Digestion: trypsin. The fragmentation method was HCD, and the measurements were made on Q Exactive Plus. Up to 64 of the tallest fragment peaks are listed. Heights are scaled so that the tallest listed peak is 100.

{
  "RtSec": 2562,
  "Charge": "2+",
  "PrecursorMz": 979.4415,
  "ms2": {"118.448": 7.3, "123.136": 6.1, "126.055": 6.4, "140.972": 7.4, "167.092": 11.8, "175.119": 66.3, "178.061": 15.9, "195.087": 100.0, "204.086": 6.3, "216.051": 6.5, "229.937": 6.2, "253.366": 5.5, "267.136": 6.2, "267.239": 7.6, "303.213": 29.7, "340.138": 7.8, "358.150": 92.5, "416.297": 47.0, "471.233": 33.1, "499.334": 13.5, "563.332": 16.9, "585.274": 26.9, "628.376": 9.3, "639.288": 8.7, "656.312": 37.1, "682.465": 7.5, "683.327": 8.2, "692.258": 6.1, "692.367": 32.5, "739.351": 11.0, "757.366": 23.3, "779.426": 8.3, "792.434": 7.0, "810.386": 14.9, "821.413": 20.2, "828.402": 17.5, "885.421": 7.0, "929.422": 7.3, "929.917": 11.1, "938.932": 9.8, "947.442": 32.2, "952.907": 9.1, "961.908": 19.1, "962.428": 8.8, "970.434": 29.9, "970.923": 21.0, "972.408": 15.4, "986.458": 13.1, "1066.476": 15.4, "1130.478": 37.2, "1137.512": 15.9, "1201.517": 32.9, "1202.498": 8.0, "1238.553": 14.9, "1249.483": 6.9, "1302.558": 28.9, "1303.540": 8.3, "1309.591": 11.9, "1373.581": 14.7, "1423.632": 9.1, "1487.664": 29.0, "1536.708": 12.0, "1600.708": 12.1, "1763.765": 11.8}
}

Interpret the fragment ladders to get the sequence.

Precursor (2+) at m/z 979.4415: neutral mass 1956.868 Da.

y ladder from the C-terminus, baseline water + proton = 19.018:
y1 175.119: +156.101 = R
y2 303.213: +128.094 = K
y3 416.297: +113.084 = L/I
y4 563.332: +147.035 = M(+15.99)
y5 692.367: +129.035 = E
y6 821.413: +129.046 = E
y7 972.408: +150.995 = C(+47.98)
y9 1130.478: +158.070 = tentatively A + S, or G + T, order unknown
y10 1201.517: +71.039 = A
y11 1302.558: +101.041 = T
y12 1373.581: +71.023 = A
y14 1600.708: +227.127 = tentatively A + R, or L/I + N, or Q + V, order unknown
y15 1763.765: +163.057 = Y
Step from the final y ion to the whole peptide (MH+): 194.11 = a gap consistent with P + P

Starting from a proton (1.007), the b series reads from the N-terminus:
b2 195.087: +194.080 = tentatively G + H, order unknown
b3 358.150: +163.063 = Y
b4 471.233: +113.083 = L/I
b5 585.274: +114.041 = N
b6 656.312: +71.038 = A
b7 757.366: +101.054 = T
b8 828.402: +71.036 = A
b9 885.421: +57.019 = G
b10 986.458: +101.037 = T

Reading, N- to C-terminus: (194.080 Da)YLNATAGTC(triox)EEM(ox)LKR (unresolved stretches are given as masses). L = Leu or Ile.

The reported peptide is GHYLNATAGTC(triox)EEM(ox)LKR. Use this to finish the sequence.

The gap of 194.080 is GH, calculated 194.080.
Total: 1956.867 Da calculated, 1956.868 Da from the precursor.

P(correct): 90%
Marked peaks:
m/z 175.12: y(1)
m/z 303.21: y(2)
m/z 416.30: y(3)
m/z 563.33: y(4)
m/z 692.37: y(5)
m/z 821.41: y(6)
m/z 972.41: y(7)
m/z 1130.48: y(9)
m/z 1201.52: y(10)
m/z 1302.56: y(11)
m/z 1373.58: y(12)
m/z 1487.66: y(13)
m/z 1600.71: y(14)
m/z 1763.77: y(15)
m/z 195.09: b(2)
m/z 358.15: b(3)
m/z 471.23: b(4)
m/z 585.27: b(5)
m/z 656.31: b(6)
m/z 757.37: b(7)
m/z 828.40: b(8)
m/z 885.42: b(9)
m/z 986.46: b(10)
m/z 499.33: y(4)-64
m/z 628.38: y(5)-64
m/z 1066.48: y(9)-64
m/z 1137.51: y(10)-64
m/z 340.14: b(3)-18
m/z 639.29: b(6)-17
m/z 739.35: b(7)-18
m/z 810.39: b(8)-18
m/z 1249.48: b(12)-17
m/z 167.09: a(2)
m/z 947.44: parent-64^2
m/z 970.43: parent-18^2
m/z 970.92: parent-17^2